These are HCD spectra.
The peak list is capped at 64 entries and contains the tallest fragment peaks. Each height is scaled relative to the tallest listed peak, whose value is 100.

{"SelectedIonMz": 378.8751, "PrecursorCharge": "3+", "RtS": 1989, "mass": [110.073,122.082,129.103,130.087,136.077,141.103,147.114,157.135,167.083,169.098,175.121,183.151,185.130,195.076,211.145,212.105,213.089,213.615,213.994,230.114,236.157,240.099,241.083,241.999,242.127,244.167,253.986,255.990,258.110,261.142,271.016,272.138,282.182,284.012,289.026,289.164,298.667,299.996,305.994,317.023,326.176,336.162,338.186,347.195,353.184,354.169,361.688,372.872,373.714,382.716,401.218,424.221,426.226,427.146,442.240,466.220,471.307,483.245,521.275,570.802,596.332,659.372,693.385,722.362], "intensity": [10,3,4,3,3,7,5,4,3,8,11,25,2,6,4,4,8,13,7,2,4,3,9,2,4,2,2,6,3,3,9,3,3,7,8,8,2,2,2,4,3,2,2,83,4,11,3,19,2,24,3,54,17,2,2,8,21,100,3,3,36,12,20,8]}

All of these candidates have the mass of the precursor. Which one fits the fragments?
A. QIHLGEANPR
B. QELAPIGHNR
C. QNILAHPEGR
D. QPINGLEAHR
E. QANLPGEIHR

B, sequence QELAPIGHNR. The number of matched b and y ions is 1 for A, 12 for B, 1 for C, 1 for D and 1 for E.

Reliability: near certain
Annotated peaks:
mz,ion
110.073,imm H
141.103,internal AP-CO
157.135,internal LA-CO
169.098,internal AP
175.121,y1
183.151,internal PI-CO
185.130,internal LA
211.145,internal PI
213.615,y3²⁺
230.114,a2
240.099,b2-H2O
241.083,b2-NH3
242.127,y4²⁺
258.110,b2
272.138,y2-NH3
282.182,internal LAP
289.164,y2
298.667,y5²⁺
347.195,y6²⁺
353.184,b3-H2O
354.169,b3-NH3
372.872,precursor-H2O³⁺
382.716,y7²⁺
424.221,b4-H2O
426.226,y3
466.220,y4-NH3
483.245,y4
521.275,b5-H2O
596.332,y5
693.385,y6